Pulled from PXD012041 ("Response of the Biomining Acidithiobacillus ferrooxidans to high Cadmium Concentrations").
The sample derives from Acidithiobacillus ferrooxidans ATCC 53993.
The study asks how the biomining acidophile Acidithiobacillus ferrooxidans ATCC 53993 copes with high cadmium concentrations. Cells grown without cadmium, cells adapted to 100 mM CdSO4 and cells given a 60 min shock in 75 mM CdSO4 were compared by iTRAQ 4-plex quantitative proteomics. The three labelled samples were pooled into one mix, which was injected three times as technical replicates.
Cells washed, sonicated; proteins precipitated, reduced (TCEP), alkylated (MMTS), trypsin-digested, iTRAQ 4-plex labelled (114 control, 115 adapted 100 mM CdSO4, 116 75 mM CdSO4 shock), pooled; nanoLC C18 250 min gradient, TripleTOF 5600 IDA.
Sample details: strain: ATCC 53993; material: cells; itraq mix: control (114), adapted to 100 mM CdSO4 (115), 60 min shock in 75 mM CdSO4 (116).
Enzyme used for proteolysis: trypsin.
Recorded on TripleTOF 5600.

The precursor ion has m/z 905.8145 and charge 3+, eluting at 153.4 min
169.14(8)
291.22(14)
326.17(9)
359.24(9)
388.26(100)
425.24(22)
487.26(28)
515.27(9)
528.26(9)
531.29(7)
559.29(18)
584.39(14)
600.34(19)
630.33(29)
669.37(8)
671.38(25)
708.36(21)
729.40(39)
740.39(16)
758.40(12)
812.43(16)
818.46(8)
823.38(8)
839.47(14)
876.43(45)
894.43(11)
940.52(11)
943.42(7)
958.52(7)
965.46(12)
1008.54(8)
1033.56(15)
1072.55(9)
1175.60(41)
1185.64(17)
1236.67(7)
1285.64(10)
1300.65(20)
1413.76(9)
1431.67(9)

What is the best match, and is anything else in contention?
(itraq4)-LNDIASVTLNVQQPLAADAYDAIR 99%

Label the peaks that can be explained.
y3 +AIR at 359.24, y6 +AYD at 708.36, y7 +D at 823.38, y8 +A at 894.43, y9 +A at 965.46, y11 +PL at 1175.60, b3 +(itraq4)-LND at 487.26, b4 +I at 600.34, b5 +A at 671.38, b6 +S at 758.40, b8 +VT at 958.52, b10 +LN at 1185.64, y12-18 at 1285.64, b6-18 at 740.39, b7-18 at 839.47, b8-18 at 940.52